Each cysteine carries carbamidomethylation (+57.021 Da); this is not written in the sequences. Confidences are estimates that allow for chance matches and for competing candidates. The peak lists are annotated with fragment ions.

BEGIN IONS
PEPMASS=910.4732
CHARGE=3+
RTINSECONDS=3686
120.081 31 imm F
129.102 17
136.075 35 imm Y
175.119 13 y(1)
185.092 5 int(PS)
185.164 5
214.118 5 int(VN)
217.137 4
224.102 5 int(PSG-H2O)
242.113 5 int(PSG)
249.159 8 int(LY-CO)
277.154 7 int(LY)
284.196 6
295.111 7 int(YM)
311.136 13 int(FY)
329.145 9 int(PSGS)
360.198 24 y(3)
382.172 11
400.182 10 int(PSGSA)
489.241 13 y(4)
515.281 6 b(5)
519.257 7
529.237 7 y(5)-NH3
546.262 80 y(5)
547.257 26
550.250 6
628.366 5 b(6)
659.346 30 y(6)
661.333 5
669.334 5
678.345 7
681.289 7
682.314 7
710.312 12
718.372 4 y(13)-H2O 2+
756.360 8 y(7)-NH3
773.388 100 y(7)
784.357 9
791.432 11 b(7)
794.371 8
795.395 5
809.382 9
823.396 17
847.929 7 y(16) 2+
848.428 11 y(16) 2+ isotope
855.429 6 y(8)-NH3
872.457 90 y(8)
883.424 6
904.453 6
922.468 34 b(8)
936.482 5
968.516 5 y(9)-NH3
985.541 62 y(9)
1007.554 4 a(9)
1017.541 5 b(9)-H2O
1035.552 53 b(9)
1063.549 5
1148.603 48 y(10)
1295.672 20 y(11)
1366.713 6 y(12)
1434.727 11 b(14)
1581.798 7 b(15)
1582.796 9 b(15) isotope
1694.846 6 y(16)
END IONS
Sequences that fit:
#1 LKTGDLYMIPSGSAFYLVNIGEGQR | high, 98%
Modifications: none | Chemical formula: C123H193N31O37S | Precursor mass error: +3.1 ppm | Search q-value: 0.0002 | Observed mass: 2728.398 Da | Residues whose order the peaks leave open: L1-D5, P10-S13, G23-Q24

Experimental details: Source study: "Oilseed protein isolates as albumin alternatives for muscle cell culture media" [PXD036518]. Experimental condition: organism: Glycine max; material: soybean protein isolate; extract: alkaline extraction, acid precipitation, soluble at pH 7.2, ultrafiltration 3 kDa. Cleaved with trypsin. Fragment spectra were generated by HCD and measured on Orbitrap Exploris 480.